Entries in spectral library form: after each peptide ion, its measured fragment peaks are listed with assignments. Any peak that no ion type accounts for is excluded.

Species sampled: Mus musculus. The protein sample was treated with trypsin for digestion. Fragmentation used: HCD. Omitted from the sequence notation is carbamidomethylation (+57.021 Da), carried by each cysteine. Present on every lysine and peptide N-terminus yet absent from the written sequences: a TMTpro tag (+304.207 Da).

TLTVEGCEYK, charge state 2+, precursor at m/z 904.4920
305.2145 35 cleaved tag
347.1026 4 int(EGC)
378.2672 9 a1
406.2622 70 b1
451.3202 68 y1
491.3512 11 a2
501.3352 8 b2-H2O
519.3464 50 b2
592.3978 7 a3
602.3839 19 b3-H2O
614.3833 48 y2
620.3939 72 b3
691.4679 12 a4
701.4507 20 b4-H2O
719.4622 55 b4
725.4144 4 y3-H2O
743.4255 25 y3
820.5098 6 a5
848.5048 81 b5
895.4859 40 p-H2O^2
960.4778 100 y5
1037.5642 12 a7
1065.5564 23 b7
1071.5116 14 y6-H2O
1089.5200 77 y6
1166.6075 8 a8
1188.5895 39 y7
1194.5986 50 b8
1271.6233 5 y8-H2O
1289.6375 50 y8
1329.6686 10 a9
1357.6653 44 b9
1402.7235 44 y9
How sure: 99%

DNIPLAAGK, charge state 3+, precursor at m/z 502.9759
143.0815 2 int(AA)
183.1492 20 int(IP-CO)
211.1442 18 int(IP)
282.1814 14 int(PLA)
290.1935 2 y3^2
305.2141 2 cleaved tag
353.2184 2 int(PLAA)
420.2419 3 b1
430.7804 6 y6^2
451.3206 12 y1
506.2896 2 a2
508.3420 59 y2
534.2850 37 b2
579.3793 35 y3
619.3740 17 a3
629.3576 1 b3-H2O
647.3683 100 b3
650.4163 30 y4
744.4220 1 b4
763.5005 7 y5
829.5117 1 a5
857.5058 9 b5
860.5533 5 y6
928.5444 3 b6
How sure: 99%

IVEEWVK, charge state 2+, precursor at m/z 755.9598
159.0917 42 immonium W
305.2148 35 cleaved tag
390.3041 30 a1
418.2991 82 b1
451.3203 100 y1
517.3671 38 b2
550.3884 32 y2
646.4107 39 b3
736.4685 44 y3
746.9560 11 p-H2O^2
775.4520 74 b4
865.5104 30 y4
933.5389 10 a5
961.5321 61 b5
994.5560 29 y5
1060.6005 60 b6
1093.6221 58 y6
How sure: 99%

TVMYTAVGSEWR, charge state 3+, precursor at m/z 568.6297
136.0756 66 immonium Y
143.1179 6 int(AV-CO)
145.0971 7 int(TA-CO)
157.0973 1 int(VG)
158.0925 3 y1-NH3
159.0917 6 immonium W
171.1127 2 int(AV)
173.0921 4 int(TA)
175.1190 10 y1
237.1235 3 int(YT-CO)
247.1078 16 int(YT-H2O)
265.1183 3 int(YT)
267.1165 2 int(MY-CO)
295.1113 1 int(MY)
344.1717 5 y2-NH3
358.1796 1 y6-H2O^2
361.1983 24 y2
406.2621 12 b1
477.3362 3 a2
487.3203 4 b2-H2O
490.2409 3 y3
505.3306 47 b2
562.6269 1 p-H2O^3
577.2728 14 y4
608.3754 5 a3
616.2836 4 y5-H2O
617.2643 2 y5-NH3
634.2941 100 y5
636.3708 90 b3
715.3525 2 y6-H2O
716.3390 1 y6-NH3
733.3625 59 y6
771.4390 5 a4
786.3903 2 y7-H2O
799.4343 33 b4
804.3997 37 y7
872.4878 1 a5
882.4714 21 b5-H2O
887.4374 2 y8-H2O
900.4822 11 b5
905.4475 19 y8
953.5089 7 b6-H2O
971.5190 15 b6
1050.5001 3 y9-H2O
1068.5111 7 y9
How sure: 99%

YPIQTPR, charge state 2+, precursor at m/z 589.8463
136.0759 3 immonium Y
158.0924 8 y1-NH3
175.1190 16 y1
255.1454 52 y2-NH3
272.1719 24 y2
305.2145 14 cleaved tag
339.2028 15 int(PIQ)
356.1931 11 y3-NH3
373.2195 5 y3
440.2514 8 int(PIQT)
440.2840 23 a1
468.2788 95 b1
501.2778 6 y4
565.3305 4 b2
580.8418 20 p-H2O^2
614.3616 3 y5
650.4235 7 a3
678.4153 32 b3
694.3884 11 y6-NH3
711.4150 100 y6
778.4786 3 a4
806.4749 30 b4
889.5134 6 b5-H2O
907.5217 28 b5
How sure: 99%